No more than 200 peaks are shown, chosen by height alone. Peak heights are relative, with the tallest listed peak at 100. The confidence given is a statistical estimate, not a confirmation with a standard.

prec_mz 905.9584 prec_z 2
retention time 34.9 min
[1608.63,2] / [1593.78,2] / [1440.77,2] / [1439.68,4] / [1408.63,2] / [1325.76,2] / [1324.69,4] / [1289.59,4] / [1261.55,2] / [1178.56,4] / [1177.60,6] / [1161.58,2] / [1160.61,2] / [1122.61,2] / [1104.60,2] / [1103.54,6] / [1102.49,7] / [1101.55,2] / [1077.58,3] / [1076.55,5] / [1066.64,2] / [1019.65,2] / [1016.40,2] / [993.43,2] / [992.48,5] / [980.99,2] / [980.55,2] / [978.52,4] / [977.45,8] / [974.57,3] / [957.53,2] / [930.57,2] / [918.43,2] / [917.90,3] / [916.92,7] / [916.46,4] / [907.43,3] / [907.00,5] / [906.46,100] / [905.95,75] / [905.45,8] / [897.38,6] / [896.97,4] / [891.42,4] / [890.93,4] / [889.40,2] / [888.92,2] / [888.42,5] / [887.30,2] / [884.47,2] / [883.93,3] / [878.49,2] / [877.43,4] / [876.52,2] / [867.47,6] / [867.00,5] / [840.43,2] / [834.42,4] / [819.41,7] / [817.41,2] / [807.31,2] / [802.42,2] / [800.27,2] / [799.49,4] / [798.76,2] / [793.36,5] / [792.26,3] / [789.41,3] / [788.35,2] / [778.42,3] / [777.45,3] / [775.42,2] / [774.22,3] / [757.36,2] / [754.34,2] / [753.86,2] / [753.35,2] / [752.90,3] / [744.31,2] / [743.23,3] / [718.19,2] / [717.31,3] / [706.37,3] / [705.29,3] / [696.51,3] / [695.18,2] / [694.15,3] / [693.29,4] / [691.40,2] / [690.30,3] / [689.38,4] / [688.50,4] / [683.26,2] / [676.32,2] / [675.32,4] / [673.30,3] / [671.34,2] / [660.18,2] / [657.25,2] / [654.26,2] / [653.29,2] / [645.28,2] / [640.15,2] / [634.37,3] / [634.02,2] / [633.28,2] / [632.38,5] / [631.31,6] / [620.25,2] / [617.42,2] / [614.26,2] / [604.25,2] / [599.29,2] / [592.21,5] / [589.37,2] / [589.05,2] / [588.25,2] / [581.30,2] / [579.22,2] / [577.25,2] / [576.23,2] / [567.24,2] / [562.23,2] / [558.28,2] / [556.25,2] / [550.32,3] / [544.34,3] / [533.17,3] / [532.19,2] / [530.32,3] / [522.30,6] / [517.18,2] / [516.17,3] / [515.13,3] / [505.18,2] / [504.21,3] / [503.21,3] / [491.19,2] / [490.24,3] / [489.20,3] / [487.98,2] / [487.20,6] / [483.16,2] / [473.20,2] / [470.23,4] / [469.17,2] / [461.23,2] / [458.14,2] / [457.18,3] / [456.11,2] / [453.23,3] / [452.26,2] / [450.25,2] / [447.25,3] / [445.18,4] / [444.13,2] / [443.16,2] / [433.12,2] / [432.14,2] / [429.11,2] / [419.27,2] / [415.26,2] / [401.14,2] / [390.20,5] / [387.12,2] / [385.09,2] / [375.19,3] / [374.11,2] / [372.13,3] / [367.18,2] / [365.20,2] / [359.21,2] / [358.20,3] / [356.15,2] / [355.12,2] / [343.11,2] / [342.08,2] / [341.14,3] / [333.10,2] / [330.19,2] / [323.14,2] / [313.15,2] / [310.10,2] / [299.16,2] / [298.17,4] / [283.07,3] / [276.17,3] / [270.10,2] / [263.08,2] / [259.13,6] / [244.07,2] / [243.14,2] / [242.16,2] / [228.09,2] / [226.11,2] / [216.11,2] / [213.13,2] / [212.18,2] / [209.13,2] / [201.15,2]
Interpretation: SQRDFTVASPAEFVTR
Estimated confidence: 0.99
PTMs: none | Chemical formula: C79H123N23O26 | Mass error: +0.7 ppm | Matched intensity: 16% | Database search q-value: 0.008 | Protein match: Acetyl-CoA carboxylase 1 (ACACA, Q13085) | Residues: 96-111 | Taxon: Homo sapiens | Observed mass: 1809.902 Da | Cleavage: one end was not made by the enzyme
Fragment matches:
- 216.11: b2
- 276.17: y2
- 355.12: b3-17
- 372.13: b3
- 375.19: y3
- 469.17: b4-18
- 470.23: b4-17
- 487.20: b4
- 489.20: y9(2+)
- 522.30: y4
- 634.37: b5
- 717.31: b6-18
- 802.42: y7-17
- 817.41: b7-17
- 819.41: y7
- 834.42: b7
- 896.97: parent-18(2+)
- 977.45: y9
- 978.52: y9 iso1
- 992.48: b9
- 993.43: b9 iso1
- 1076.55: y10
- 1077.58: y10 iso1
- 1177.60: y11
- 1178.56: y11 iso1
- 1289.59: b12
- 1324.69: y12
- 1325.76: y12 iso1
- 1439.68: y13
- 1440.77: y13 iso1

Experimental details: The sample originates from Homo sapiens. Proximity labeling with split TurboID in HEK293A cells co-transfected with NTD-RRP1B and CTD-PP1g, labeled with biotin for 4 h, to identify proteins near the RRP1B–PP1γ complex. Biotinylated proteins were affinity-purified and either digested on-bead or separated by SDS-PAGE. The sample: strain: HEK293A; material: cells; genotype: co-transfected NTD-RRP1B and CTD-PP1g split TurboID; treatment: biotin labeling; time: 4 h biotin labeling; extract: streptavidin affinity purification, on-bead digestion. Cleaved with trypsin. Acquisition details: instrument LTQ Orbitrap, fragmentation HCD. Low-resolution MS/MS; allow 0.5 m/z on fragment masses.